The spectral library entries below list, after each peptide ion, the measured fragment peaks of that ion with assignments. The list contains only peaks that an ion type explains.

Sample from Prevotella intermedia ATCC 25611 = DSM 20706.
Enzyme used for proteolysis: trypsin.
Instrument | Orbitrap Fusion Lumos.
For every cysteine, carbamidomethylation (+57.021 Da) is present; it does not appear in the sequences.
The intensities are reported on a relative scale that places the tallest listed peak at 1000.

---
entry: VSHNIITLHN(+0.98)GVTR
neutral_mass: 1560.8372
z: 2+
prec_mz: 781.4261
peaks:
  110.071: 325  # imm. H
  175.119: 196  # y1
  225.098: 121  # int. SH
  251.151: 138  # int. LH
  252.109: 233  # int. HN
  306.157: 142  # b3-H2O
  324.167: 300  # b3
  432.257: 971  # y4
  438.209: 425  # b4
  523.298: 223  # a5
  547.284: 607  # y5
  551.293: 386  # b5
  664.380: 229  # b6
  684.344: 405  # y6
  688.379: 289  # y12^2
  772.423: 167  # parent-H2O^2
  898.474: 683  # y8
  1011.559: 1000  # y9
  1124.646: 383  # y10
  1238.690: 341  # y11
Confidence: near certain

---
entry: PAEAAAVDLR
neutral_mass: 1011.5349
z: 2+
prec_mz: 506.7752
peaks:
  86.096: 466  # imm. L/I
  112.086: 113  # imm. R-NH3
  141.102: 616  # a2
  143.081: 106  # int. AA
  169.097: 602  # b2
  175.119: 398  # y1
  288.203: 1000  # y2
  298.140: 399  # b3
  369.177: 190  # b4
  440.213: 103  # b5
  502.300: 151  # y4
  511.250: 116  # b6
  573.336: 363  # y5
  644.373: 421  # y6
  715.410: 616  # y7
  844.452: 790  # y8
  915.490: 679  # y9
Confidence: near certain

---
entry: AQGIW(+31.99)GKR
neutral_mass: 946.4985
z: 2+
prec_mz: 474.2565
peaks:
  84.044: 72  # imm. Q-NH3
  84.080: 232  # imm. K-NH3
  86.096: 351  # imm. L/I
  143.117: 574  # int. GI-CO
  158.092: 70  # y1-NH3
  171.112: 185  # int. GI
  172.108: 60  # a2
  175.119: 509  # y1
  182.092: 65  # b2-H2O
  183.076: 397  # b2-NH3
  186.124: 63  # int. GK
  200.103: 471  # b2
  240.098: 69  # b3-NH3
  257.124: 450  # b3
  343.209: 86  # y3-NH3
  360.235: 716  # y3
  430.227: 111  # y7-NH3^2
  465.250: 88  # parent-H2O^2
  560.294: 209  # y4-H2O
  578.305: 358  # y4
  691.387: 134  # y5
  748.409: 1000  # y6
  859.446: 63  # y7-NH3
Confidence: very likely

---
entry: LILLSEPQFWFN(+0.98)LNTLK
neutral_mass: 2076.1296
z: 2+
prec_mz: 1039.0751
peaks:
  120.080: 139  # imm. F
  129.102: 117  # y1-H2O
  147.113: 128  # y1
  199.180: 604  # a2
  200.139: 75  # int. LN-CO
  226.119: 360  # int. PQ
  227.175: 1000  # b2
  228.134: 116  # int. LN
  260.197: 98  # y2
  296.197: 120  # int. LLS-H2O
  312.155: 280  # int. LSE-H2O
  314.207: 124  # int. LLS
  330.166: 107  # int. LSE
  340.259: 437  # b3
  361.243: 97  # y3
  373.187: 148  # int. PQF
  443.250: 113  # int. LLSE
  475.287: 150  # y4
  588.375: 87  # y5
  703.406: 142  # y6
  704.871: 83  # y11^2
  850.472: 125  # y7
  1036.555: 165  # y8
  1183.626: 108  # y9
  1391.701: 74  # y11-NH3
  1408.736: 419  # y11
  1624.812: 136  # y13
Confidence: near certain